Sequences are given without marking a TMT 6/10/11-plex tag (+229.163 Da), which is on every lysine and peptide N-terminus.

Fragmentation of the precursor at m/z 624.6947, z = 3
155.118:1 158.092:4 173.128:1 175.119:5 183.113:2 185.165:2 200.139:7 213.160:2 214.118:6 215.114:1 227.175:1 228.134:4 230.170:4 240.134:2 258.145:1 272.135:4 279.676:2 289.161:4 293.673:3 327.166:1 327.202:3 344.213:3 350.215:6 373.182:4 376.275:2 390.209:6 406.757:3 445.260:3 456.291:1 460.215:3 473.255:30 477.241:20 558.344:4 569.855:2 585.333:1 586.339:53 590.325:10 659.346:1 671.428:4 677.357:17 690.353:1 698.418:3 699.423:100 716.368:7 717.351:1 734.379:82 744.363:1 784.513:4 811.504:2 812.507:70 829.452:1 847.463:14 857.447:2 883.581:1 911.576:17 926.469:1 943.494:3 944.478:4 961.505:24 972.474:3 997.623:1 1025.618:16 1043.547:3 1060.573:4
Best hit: NEILLVNIGSLSTGGR [high]
Molecular formula: C78[13C]4H143N22[15N]O26
Precursor error: -3.0 ppm
Backbone bonds with an ion: 14 of 15
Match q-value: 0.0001
Organism: Drosophila melanogaster
Neutral mass: 1871.062 Da
Stretches of unproven order: none
Fragment assignments:
158.092 → y1-NH3+
175.119 → y1+
185.165 → int. LV-CO
200.139 → int. NI-CO
213.160 → int. LV
214.118 → int. VN
215.114 → y2-NH3+
227.175 → int. IL
228.134 → int. NI
230.170 → intact tag
240.134 → int. IGS-H2O
258.145 → int. IGS
272.135 → y3-NH3+
289.161 → y3+
327.202 → int. LVN
344.213 → b1+
373.182 → y4-NH3+
390.209 → y4+
445.260 → a2+
460.215 → y5-NH3+
473.255 → b2+
477.241 → y5+
558.344 → a3+
586.339 → b3+
590.325 → y6+
659.346 → y7-H2O+
671.428 → a4+
677.357 → y7+
699.423 → b4+
716.368 → y8-H2O+
717.351 → y8-NH3+
734.379 → y8+
784.513 → a5+
812.507 → b5+
829.452 → y9-H2O+
847.463 → y9+
883.581 → a6+
911.576 → b6+
943.494 → y10-H2O+
944.478 → y10-NH3+
961.505 → y10+
997.623 → a7+
1025.618 → b7+
1043.547 → y11-NH3+
1060.573 → y11+

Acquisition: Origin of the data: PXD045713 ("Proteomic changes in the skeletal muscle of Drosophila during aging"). Sampled organism(s): Drosophila melanogaster. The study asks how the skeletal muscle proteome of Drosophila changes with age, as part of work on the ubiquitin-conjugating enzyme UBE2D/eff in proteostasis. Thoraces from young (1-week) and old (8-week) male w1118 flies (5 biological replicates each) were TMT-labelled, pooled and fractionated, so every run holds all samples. Sample details: run type: fraction series; strain: w1118; material: thorax (skeletal muscle), male; mixed conditions: age 1 week and 8 weeks; fraction: 6. Proteins were digested with trypsin. Mass spectrometer: Orbitrap Fusion. Fragmentation method: HCD.